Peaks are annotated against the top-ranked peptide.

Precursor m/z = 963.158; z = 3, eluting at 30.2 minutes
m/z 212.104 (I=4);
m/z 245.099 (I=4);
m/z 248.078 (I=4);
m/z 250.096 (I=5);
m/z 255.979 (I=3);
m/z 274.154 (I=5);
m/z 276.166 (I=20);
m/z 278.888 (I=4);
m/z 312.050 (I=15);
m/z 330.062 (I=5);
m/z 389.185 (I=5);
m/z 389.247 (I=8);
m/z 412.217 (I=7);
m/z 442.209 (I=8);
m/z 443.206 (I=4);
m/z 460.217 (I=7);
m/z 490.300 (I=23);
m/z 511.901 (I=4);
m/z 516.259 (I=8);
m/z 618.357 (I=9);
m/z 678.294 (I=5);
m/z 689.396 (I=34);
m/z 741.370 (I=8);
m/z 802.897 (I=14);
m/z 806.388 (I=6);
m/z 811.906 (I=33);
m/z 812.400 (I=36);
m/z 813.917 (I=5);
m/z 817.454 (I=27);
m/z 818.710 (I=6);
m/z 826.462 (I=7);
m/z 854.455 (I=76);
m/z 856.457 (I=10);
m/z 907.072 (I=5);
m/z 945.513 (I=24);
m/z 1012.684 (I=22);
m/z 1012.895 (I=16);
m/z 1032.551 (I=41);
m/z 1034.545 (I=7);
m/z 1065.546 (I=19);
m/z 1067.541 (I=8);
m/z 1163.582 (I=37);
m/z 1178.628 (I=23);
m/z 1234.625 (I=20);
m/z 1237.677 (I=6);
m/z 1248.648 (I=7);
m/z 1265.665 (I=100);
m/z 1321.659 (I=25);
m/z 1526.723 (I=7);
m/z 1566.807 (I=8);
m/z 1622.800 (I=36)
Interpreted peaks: int. PN 212.104, y2 276.166, int. SPGF 389.185, y3 389.247, int. PNLS 412.217, int. PGFSA 460.217, y4 490.300, b4 516.259, y5 618.357, y6 689.396, b6 741.370, y15-H2O(2+) 802.897, y15(2+) 811.906, y15(2+) M+1 812.400, y7 817.454, a7 826.462, b7 854.455, y8 945.513, y9 1032.551, b9 1065.546, y10 1163.582, b10 1178.628, y11 1234.625, a11 1237.677, b11-NH3 1248.648, b11 1265.665, y12 1321.659, b14 1566.807, y15 1622.800
Suggested sequence: [+27.9949]-VMTRPQLPNLSPGFSAMSQQAQTLTR
Est. probability: 0.85
Modifications: formylation on the N-terminus
Molecular formula: C123H203N37O39S2
Bond coverage: 17 of 25
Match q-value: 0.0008
Protein match: TonB-dependent receptor (CCNA_00451, A0A0H3C3S0)
Location: 737-762
Measured neutral mass: 2886.452 Da
Order not shown by the fragments: V1-R4, P5-Q6, P8-N9, P12-F14, T25-R26

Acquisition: The sample derives from Caulobacter vibrioides NA1000. Conditions of this sample: strain: NA1000; material: cells; genotype: wild type; time: exponential phase; medium: PYE; extract: SCX fraction, IMAC phosphopeptide enrichment. The protease here was trypsin. MS2 spectra: HCD, acquired on Q Exactive.